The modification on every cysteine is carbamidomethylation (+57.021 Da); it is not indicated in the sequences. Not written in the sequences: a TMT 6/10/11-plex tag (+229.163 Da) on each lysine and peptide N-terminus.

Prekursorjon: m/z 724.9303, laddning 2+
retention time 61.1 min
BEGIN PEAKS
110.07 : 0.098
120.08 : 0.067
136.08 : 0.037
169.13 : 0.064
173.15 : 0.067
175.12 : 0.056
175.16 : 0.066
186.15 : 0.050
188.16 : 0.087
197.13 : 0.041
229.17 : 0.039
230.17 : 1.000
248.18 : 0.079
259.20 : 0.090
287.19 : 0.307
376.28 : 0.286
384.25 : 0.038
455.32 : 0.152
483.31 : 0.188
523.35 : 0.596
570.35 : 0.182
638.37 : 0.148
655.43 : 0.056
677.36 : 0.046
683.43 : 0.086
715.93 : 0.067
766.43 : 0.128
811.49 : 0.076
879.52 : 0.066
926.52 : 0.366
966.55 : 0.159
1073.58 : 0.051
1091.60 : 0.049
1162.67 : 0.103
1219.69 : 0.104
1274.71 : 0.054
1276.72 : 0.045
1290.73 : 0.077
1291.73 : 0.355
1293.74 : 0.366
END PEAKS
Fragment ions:
  230.17 cleaved tag
  523.35 y2
  926.52 b7
  287.19 b1
  376.28 y1
  483.31 b3
  570.35 b4
  966.55 y6
  455.32 a3
  638.37 y3
  766.43 y4
  1162.67 y8
  259.20 a1
  683.43 b5
  811.49 b6
  120.08 immonium F
  715.93 prec-18(2+)
  879.52 y5
  169.13 int(PV-28)
  655.43 a5
  1073.58 b8
  197.13 int(PV)
  384.25 b2
Proposed sequence: GPVSLQDFK
Posterior probability: 99%
Modifications: only the fixed ones
Chemical formula: C61[13C]8H111N13[15N]2O18
Mass error: +1.4 ppm
Explained intensity: 72%
Bonds covered: 8 of 8
Protein match: protein kinase C (PKN1, I3JMW7)
Taxon: Oreochromis niloticus
Observed mass: 1447.846 Da
Order not fixed by the main ion series: none

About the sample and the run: The sample was taken from Oreochromis niloticus niloticus. Recorded for this sample: fraction: 5. Peptides were generated by digestion with trypsin. Fragment spectra were generated by HCD and measured on Q Exactive.